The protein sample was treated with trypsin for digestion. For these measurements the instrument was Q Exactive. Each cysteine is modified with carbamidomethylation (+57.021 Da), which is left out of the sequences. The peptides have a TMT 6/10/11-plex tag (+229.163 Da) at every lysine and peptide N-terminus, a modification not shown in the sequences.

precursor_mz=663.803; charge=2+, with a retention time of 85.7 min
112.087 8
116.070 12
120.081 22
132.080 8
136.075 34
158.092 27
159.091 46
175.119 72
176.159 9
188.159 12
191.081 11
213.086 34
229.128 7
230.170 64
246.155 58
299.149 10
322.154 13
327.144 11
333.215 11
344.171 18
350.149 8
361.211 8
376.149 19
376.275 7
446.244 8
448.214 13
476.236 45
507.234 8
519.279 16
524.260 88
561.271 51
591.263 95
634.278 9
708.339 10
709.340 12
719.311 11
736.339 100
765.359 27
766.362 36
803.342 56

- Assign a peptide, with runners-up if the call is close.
  MDDPDYWR, near certain, 99%

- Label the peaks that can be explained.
  112.087 imm R-NH3
136.075 imm Y
158.092 y1-NH3
159.091 imm W
175.119 y1
213.086 int DP
230.170 tag ion
322.154 int YW-CO
333.215 a1
344.171 y2-NH3
350.149 int YW
361.211 b1
376.149 int PDY
476.236 b2
507.234 y3-NH3
524.260 y3
591.263 b3
719.311 y5-NH3
736.339 y5
803.342 b5

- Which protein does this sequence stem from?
  Ribosome biogenesis protein BOP1 (BOP1, Q14137), residues 176 to 183.